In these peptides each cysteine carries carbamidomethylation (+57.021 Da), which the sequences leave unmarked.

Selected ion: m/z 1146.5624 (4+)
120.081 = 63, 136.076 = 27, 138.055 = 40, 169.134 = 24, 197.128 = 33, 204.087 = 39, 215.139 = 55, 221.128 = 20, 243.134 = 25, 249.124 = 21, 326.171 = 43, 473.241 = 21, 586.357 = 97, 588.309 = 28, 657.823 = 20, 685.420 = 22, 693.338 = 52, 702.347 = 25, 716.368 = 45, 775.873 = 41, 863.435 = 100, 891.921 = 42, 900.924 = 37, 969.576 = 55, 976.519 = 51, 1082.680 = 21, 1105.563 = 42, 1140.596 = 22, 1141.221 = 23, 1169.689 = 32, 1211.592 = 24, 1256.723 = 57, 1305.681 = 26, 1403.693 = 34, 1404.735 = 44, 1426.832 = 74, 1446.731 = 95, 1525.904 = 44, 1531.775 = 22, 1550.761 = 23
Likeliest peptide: EITFENGEELTEEGLPFLILFHMKDDTESLEIFQNEVAR - 0.90
Modified residues: none | Share of listed intensity explained: 42% | Bonds covered: 10 of 38 | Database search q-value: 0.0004 | Measured neutral mass: 4582.220 Da | Residues whose order the peaks leave open: E1-I2, T3-E13, G14-L15, P16-I19, L20-E28, S29-L30, N35-R39
What each peak is:
* 120.081 = imm. F
* 215.139 = a2
* 221.128 = internal TF-CO
* 243.134 = b2
* 249.124 = internal TF
* 326.171 = b3-H2O
* 473.241 = b4-H2O
* 588.309 = y5
* 716.368 = y6
* 863.435 = y7
* 976.519 = y8
* 1105.563 = y9
* 1211.592 = y20 2+
* 1305.681 = y11
* 1446.731 = y24 2+
* 1531.775 = y26 2+

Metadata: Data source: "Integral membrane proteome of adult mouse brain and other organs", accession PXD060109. Species of origin: Mus musculus. Sample conditions: genotype: wild type; material: kidney; extract: integral membrane fraction (carbonate-extracted); time: adult. Proteins were proteolysed with trypsin.